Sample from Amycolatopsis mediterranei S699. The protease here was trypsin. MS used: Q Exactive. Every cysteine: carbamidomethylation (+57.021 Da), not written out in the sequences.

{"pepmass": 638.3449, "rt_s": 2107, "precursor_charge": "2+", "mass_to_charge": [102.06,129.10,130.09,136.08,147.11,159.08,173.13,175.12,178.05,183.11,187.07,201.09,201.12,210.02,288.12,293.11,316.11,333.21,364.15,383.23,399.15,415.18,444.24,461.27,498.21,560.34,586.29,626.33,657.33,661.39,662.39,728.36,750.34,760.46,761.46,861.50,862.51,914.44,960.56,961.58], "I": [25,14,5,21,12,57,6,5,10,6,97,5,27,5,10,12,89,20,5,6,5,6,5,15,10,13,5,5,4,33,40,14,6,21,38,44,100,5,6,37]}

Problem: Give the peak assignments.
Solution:
y1 +K: 147.11
y3 +SV: 333.21
y4 +Q: 461.27
y5 +V: 560.34
y6 +T: 661.39
y7 +V: 760.46
y8 +T: 861.50
y9 +V: 960.56
b2 +DA: 187.07
b3 +E: 316.11
b4 +V: 415.18
y1-H2O: 129.10
y1-NH3: 130.09
y4-NH3: 444.24
b5-H2O: 498.21
a2: 159.08
a3: 288.12
internal VT-CO: 173.13
internal VT-H2O: 183.11
internal AE: 201.09
internal VT: 201.12
imm(E): 102.06

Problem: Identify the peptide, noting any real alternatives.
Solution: DAEVTVTVQSVK (0.99)

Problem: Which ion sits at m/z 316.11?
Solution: It is b3 at m/z 316.11: the first 3 residues (DAE), charge 1+.